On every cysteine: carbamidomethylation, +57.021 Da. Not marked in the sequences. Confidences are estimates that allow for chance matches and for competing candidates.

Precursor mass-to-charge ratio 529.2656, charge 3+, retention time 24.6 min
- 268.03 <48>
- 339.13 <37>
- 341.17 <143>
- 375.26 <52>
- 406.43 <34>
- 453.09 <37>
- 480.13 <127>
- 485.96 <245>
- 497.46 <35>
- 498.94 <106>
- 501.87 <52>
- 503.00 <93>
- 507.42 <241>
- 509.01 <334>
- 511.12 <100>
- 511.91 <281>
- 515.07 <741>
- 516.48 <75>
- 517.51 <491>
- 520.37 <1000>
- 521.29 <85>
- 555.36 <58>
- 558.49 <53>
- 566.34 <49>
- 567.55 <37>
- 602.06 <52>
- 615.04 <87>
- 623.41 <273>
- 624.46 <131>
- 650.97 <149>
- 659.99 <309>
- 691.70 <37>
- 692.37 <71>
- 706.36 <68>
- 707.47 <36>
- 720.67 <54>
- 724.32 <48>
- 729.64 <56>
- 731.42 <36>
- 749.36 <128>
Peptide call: (carb)-SHANIGTIGHVDHGK
Probability: 85%
Modifications: carbamylation on the N-terminus; Error: -0.5 ppm; Matched intensity: 36%; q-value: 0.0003; Protein: Elongation factor Tu (tuf, P33166); Protein positions: 11-25; Residues the ladder does not order: N4-I5, G6-T7, V11-D12, H13-K15
Fragment assignments:
659.99 y13^2
623.41 b12^2 or b6
485.96 y14^3
507.42 b10-H2O^2
650.97 y13-H2O^2
341.17 y3
749.36 y7
511.12 y10^2
516.48 b10^2
692.37 y6
706.36 b7-H2O
555.36 y5
375.26 y7^2
566.34 b5
268.03 b2
724.32 b7
339.13 b3
731.42 y7-H2O
707.47 b7-H2O 13C

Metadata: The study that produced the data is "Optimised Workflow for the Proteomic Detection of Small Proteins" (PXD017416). Organism(s): Bacillus subtilis subsp. subtilis str. 168. Recorded for this sample: strain: 168 trp+; material: cells; extract: Lys-C digest; method: LTQ Orbitrap Elite, CID. Fragmentation used: CID. Fragment tolerance: 0.5 m/z.